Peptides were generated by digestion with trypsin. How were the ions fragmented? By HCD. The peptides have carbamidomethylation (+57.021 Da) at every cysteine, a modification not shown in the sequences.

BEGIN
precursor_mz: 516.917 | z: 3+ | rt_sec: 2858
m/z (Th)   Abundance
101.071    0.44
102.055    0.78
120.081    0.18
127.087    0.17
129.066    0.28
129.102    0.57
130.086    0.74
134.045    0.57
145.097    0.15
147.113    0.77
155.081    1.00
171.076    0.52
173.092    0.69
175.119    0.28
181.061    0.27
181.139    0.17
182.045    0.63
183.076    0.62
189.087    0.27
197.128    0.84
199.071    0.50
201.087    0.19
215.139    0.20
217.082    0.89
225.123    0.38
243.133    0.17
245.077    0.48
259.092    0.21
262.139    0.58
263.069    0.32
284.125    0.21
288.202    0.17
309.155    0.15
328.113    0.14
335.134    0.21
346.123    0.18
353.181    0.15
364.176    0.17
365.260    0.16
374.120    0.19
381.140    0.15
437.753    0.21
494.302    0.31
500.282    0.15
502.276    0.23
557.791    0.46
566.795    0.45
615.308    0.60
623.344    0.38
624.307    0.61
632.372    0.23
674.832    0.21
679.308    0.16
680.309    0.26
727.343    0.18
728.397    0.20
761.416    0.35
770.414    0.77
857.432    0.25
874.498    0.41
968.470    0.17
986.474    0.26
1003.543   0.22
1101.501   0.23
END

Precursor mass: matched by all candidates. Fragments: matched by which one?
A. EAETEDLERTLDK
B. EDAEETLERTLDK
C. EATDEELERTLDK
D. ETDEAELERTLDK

Which one? C, EATDEELERTLDK. Totals of matched b and y ions: 8 for A, 7 for B, 12 for C and 9 for D.

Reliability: 99%
Interpreted peaks:
  147.113 y1+
  262.139 y2+
  632.372 y5+
  761.416 y6+
  874.498 y7+
  437.753 y7++
  1003.543 y8+
  502.276 y8++
  566.795 y9++
  624.307 y10++
  674.832 y11++
  201.087 b2+
  129.102 y1-H2O+
  130.086 y1-NH3+
  557.791 y9-H2O++
  615.308 y10-H2O++
  183.076 b2-H2O+
  284.125 b3-H2O+
  102.055 a1+
  173.092 a2+
  328.113 int. TDE-H2O
  346.123 int. TDE
  374.120 int. DEE
  500.282 int. LERT